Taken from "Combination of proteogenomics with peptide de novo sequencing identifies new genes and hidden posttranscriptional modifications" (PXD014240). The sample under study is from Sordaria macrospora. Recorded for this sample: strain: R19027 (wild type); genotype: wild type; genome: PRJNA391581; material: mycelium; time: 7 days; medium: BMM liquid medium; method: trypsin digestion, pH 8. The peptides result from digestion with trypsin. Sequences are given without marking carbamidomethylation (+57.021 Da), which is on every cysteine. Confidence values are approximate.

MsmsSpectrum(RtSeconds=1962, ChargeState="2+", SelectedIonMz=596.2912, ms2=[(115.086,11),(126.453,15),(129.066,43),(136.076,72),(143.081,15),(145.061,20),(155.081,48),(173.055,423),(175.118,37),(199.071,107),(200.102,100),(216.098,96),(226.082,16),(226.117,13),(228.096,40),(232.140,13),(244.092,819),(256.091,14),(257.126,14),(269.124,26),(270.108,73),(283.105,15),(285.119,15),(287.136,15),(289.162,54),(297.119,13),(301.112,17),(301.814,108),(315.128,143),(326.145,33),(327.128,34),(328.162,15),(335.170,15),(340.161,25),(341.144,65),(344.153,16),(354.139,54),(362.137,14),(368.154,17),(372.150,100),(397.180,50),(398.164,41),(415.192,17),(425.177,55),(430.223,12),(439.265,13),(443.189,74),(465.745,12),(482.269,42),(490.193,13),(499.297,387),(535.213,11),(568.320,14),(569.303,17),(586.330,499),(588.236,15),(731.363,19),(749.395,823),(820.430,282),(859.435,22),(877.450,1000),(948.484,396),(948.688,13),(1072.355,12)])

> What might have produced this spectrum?
DGAAGAYSPLGGR
Match confidence: 99%

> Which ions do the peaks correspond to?
int(AA-CO) at 115.086 | int(GA) at 129.066 | Imm-Y at 136.076 | int(AA) at 143.081 | a2+ at 145.061 | b2+ at 173.055 | y1+ at 175.118 | int(GAA) at 200.102 | a3+ at 216.098 | b3-H2O+ at 226.082 | y2+ at 232.140 | b3+ at 244.092 | int(GAAG) at 257.126 | a4+ at 287.136 | y3+ at 289.162 | b4-H2O+ at 297.119 | b4+ at 315.128 | a5+ at 344.153 | b5-H2O+ at 354.139 | b5+ at 372.150 | a6+ at 415.192 | b6-H2O+ at 425.177 | y9-H2O++ at 430.223 | b6+ at 443.189 | y10-H2O++ at 465.745 | y5-NH3+ at 482.269 | y5+ at 499.297 | y6-H2O+ at 568.320 | y6-NH3+ at 569.303 | y6+ at 586.330 | b7-H2O+ at 588.236 | y7+ at 749.395 | y8+ at 820.430 | y9-H2O+ at 859.435 | y9+ at 877.450 | y10+ at 948.484

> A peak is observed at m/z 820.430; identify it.
The peak at m/z 820.430 comes from y8+, that is, the last 8 residues (AYSPLGGR), charge 1+.

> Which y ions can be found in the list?
y1, y2, y3, y5, y6, y7, y8, y9 and y10.